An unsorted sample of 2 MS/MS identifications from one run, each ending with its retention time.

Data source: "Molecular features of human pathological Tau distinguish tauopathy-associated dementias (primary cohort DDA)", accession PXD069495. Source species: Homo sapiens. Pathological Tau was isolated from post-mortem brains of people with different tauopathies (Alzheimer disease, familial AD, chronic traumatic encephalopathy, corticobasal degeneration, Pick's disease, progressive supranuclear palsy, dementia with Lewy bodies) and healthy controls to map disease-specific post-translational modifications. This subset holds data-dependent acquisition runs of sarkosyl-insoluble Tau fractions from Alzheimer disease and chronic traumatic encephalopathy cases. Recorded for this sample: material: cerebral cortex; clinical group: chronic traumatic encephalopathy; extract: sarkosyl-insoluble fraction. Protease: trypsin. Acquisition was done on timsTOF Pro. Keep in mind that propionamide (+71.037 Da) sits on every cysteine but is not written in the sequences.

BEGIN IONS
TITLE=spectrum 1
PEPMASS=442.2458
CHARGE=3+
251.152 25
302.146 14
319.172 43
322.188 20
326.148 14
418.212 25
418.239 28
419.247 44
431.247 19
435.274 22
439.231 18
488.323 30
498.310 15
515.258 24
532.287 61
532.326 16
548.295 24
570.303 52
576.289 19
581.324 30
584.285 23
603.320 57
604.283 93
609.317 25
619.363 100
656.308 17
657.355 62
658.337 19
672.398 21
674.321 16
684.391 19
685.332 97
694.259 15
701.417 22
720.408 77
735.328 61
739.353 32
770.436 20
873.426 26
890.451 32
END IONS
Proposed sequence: LALHCIANVGSR - almost certain, 98%
Marked peaks: 532.287 [y5] | 603.320 [y6] | 319.172 [y3] | 890.451 [y8] | 581.324 [a5] | 418.239 [y4] | 873.426 [y8-NH3] | 609.317 [b5] | 515.258 [y5-NH3] | 435.274 [b4] | 322.188 [int. ALH] | 302.146 [y3-NH3]
Elution time: 38.2 minutes

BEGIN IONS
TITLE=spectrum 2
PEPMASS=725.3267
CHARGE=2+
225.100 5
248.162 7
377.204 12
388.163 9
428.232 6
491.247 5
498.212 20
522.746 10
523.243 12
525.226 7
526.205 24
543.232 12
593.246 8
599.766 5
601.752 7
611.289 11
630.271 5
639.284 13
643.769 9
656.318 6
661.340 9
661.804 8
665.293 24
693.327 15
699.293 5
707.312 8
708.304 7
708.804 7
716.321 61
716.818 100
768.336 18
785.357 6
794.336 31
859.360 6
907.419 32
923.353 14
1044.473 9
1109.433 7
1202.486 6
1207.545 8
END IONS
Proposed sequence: QNYHLECNETK - almost certain, 99%
Marked peaks: 716.818 [p-NH3^2] | 716.321 [p-H2O^2] | 907.419 [y7] | 794.336 [y6] | 526.205 [b4-NH3] | 665.293 [y5] | 768.336 [b6-NH3] | 639.284 [b5-NH3] | 543.232 [b4] | 523.243 [y8^2 M+1] | 377.204 [y3] | 522.746 [y8^2] | 643.769 [b10-NH3^2] | 388.163 [b3-H2O] | 1044.473 [y8] | 1207.545 [y9] | 525.226 [b4-H2O] | 248.162 [y2] | 601.752 [b9^2] | 785.357 [b6] | 656.318 [b5] | 1202.486 [b9] | 491.247 [y4] | 225.100 [b2-H2O]
Elution time: 26.1 minutes